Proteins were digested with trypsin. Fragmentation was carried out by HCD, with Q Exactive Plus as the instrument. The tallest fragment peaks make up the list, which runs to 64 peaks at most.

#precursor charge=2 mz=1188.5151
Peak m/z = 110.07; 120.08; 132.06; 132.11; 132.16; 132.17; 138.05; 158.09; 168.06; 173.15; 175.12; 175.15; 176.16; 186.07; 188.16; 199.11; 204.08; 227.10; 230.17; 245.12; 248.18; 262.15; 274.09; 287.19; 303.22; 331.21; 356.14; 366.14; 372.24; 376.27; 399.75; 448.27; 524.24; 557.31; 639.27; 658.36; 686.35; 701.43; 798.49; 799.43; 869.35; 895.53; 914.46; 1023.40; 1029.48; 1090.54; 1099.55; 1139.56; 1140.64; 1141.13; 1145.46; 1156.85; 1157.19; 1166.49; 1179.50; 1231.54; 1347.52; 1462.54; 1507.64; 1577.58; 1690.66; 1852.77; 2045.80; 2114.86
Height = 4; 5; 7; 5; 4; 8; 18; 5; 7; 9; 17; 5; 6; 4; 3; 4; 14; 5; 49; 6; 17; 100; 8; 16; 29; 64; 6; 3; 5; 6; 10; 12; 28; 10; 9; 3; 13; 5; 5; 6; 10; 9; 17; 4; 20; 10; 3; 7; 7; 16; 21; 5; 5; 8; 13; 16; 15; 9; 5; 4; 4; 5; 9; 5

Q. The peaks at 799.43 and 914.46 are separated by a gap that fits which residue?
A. The gap equals 115.03 and corresponds to aspartate (D), which has a residue mass of 115.03.

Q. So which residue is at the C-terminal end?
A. R (arginine).

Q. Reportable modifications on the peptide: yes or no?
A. Yes: a TMT 6/10/11-plex tag on the N-terminus.

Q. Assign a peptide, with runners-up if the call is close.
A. (+229.16)-TPEELDDSDFETEDFDSR
Reliability: near certain, 99%
Alternative assignments: none

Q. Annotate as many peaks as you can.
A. {"y1": 175.12, "y2": 262.15, "y4": 524.24, "y5": 639.27, "y7": 869.35, "y9": 1145.46, "y11": 1347.52, "y12": 1462.54, "y13": 1577.58, "y14": 1690.66, "y17": 2045.80, "y17++": 1023.40, "b1": 331.21, "b3": 557.31, "b4": 686.35, "b5": 799.43, "b6": 914.46, "b7": 1029.48, "b9": 1231.54, "b11": 1507.64, "b14": 1852.77, "b16": 2114.86, "y1-NH3": 158.09, "y2-NH3": 245.12, "a1": 303.22, "a4": 658.36, "parent-H2O++": 1179.50, "int. PE-CO": 199.11, "int. PE": 227.10, "int. PEE": 356.14, "F immonium": 120.08, "intact tag": 230.17}